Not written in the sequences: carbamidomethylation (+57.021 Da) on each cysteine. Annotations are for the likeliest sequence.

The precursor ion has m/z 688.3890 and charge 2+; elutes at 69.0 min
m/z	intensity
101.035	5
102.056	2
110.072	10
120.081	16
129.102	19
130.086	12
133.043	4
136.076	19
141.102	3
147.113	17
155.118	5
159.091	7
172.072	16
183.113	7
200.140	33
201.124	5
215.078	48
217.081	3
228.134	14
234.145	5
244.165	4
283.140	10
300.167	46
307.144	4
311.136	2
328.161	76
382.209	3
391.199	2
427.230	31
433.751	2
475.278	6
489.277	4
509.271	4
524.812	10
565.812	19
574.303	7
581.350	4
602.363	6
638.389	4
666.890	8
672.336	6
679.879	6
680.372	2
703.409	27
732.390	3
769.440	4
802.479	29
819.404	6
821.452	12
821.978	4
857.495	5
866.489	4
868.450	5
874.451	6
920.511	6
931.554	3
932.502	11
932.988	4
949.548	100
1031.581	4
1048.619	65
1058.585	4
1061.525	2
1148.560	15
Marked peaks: [(147.11, "y1"), (489.28, "y4"), (602.36, "y5"), (703.41, "y6"), (802.48, "y7"), (949.55, "y8"), (475.28, "y8^2"), (1048.62, "y9"), (524.81, "y9^2"), (581.35, "y10^2"), (101.04, "b1"), (215.08, "b2"), (328.16, "b3"), (427.23, "b4"), (574.30, "b5"), (129.10, "y1-H2O"), (130.09, "y1-NH3"), (1031.58, "y9-NH3"), (311.14, "b3-NH3"), (300.17, "a3"), (679.88, "prec-NH3^2"), (183.11, "int(VT-H2O)"), (200.14, "int(NI-CO)"), (201.12, "int(VT)"), (228.13, "int(NI)"), (102.06, "Imm-E"), (120.08, "Imm-F")]
Best hit: [+43.0058]-GNIVFVTLRGEK
Est. probability: 99%
Formula: C61H102N18O18
Monoisotopic mass: 1374.7619 Da
Explained intensity: 72%
Bond coverage: 9 of 11
From protein: WD repeat-containing protein 3 (WDR3, Q9UNX4)
Neutral mass: 1374.763 Da

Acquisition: Source organism: Homo sapiens. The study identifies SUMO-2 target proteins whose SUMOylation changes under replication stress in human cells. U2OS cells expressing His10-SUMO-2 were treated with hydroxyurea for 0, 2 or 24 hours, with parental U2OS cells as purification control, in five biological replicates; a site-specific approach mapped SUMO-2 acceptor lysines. Sample conditions: strain: U2OS; treatment: untreated; time: 0 h; extract: His10-SUMO-2 conjugate purification (denaturing). Digested with trypsin. How were the ions fragmented? By HCD.